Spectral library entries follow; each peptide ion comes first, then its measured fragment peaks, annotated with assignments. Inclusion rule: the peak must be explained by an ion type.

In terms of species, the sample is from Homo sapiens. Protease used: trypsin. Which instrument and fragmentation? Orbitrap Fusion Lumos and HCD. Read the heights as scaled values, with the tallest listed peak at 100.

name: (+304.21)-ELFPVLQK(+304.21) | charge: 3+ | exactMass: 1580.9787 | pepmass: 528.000
| M/Z | abundance | Ion |
| :--- | :--- | :--- |
| 120.081 | 22 | imm. F |
| 169.134 | 14 | PV-CO internal |
| 197.128 | 8 | PV internal |
| 242.150 | 2 | LQ internal |
| 281.680 | 6 | y2-NH3²⁺ |
| 290.193 | 2 | y2²⁺ |
| 305.214 | 6 | cleaved tag |
| 310.212 | 2 | PVL internal |
| 406.262 | 2 | a1 |
| 434.257 | 16 | b1 |
| 451.320 | 45 | y1 |
| 519.346 | 3 | a2 |
| 547.341 | 46 | b2 |
| 561.368 | 5 | y2-H2O |
| 562.352 | 15 | y2-NH3 |
| 579.379 | 31 | y2 |
| 666.415 | 11 | a3 |
| 676.399 | 2 | b3-H2O |
| 692.463 | 30 | y3 |
| 694.409 | 100 | b3 |
| 791.462 | 4 | b4 |
| 791.530 | 4 | y4 |
| 862.535 | 6 | a5 |
| 890.530 | 19 | b5 |
Probability: 99%

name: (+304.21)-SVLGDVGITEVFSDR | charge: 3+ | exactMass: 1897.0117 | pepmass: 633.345
| M/Z | abundance | Ion |
| :--- | :--- | :--- |
| 175.119 | 21 | y1 |
| 203.103 | 4 | TE-CO internal |
| 231.098 | 9 | TE internal |
| 254.150 | 4 | GIT-H2O internal |
| 272.161 | 4 | GIT internal |
| 286.140 | 8 | LGD internal |
| 330.166 | 5 | TEV internal |
| 377.178 | 10 | y3 |
| 392.247 | 8 | b1 |
| 463.320 | 3 | a2 |
| 473.305 | 5 | b2-H2O |
| 491.315 | 37 | b2 |
| 507.220 | 4 | y4-NH3 |
| 524.246 | 28 | y4 |
| 604.400 | 17 | b3 |
| 623.315 | 34 | y5 |
| 661.421 | 11 | b4 |
| 752.357 | 27 | y6 |
| 776.448 | 100 | b5 |
| 853.404 | 69 | y7 |
| 875.516 | 17 | b6 |
| 932.537 | 62 | b7 |
| 966.488 | 12 | y8 |
| 1005.498 | 4 | y9-H2O |
| 1023.510 | 50 | y9 |
| 1045.621 | 4 | b8 |
| 1122.578 | 3 | y10 |
Probability: 99%

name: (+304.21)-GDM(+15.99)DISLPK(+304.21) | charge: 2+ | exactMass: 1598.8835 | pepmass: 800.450
| M/Z | abundance | Ion |
| :--- | :--- | :--- |
| 305.214 | 6 | cleaved tag |
| 449.268 | 6 | a2 |
| 451.320 | 7 | y1 |
| 477.263 | 13 | b2 |
| 548.373 | 80 | y2 |
| 661.457 | 9 | y3 |
| 675.327 | 17 | b4-CH4SO |
| 739.325 | 13 | b4 |
| 748.489 | 13 | y4 |
| 768.450 | 100 | precursor-CH4SO²⁺ |
| 788.411 | 7 | b5-CH4SO |
| 852.410 | 7 | b5 |
| 861.573 | 11 | y5 |
| 875.443 | 12 | b6-CH4SO |
| 921.430 | 4 | b6-H2O |
| 939.441 | 12 | b6 |
| 976.600 | 3 | y6 |
| 988.527 | 20 | b7-CH4SO |
| 1024.530 | 4 | a7 |
| 1034.516 | 8 | b7-H2O |
| 1052.526 | 14 | b7 |
| 1059.638 | 4 | y7-CH4SO |
Probability: 99%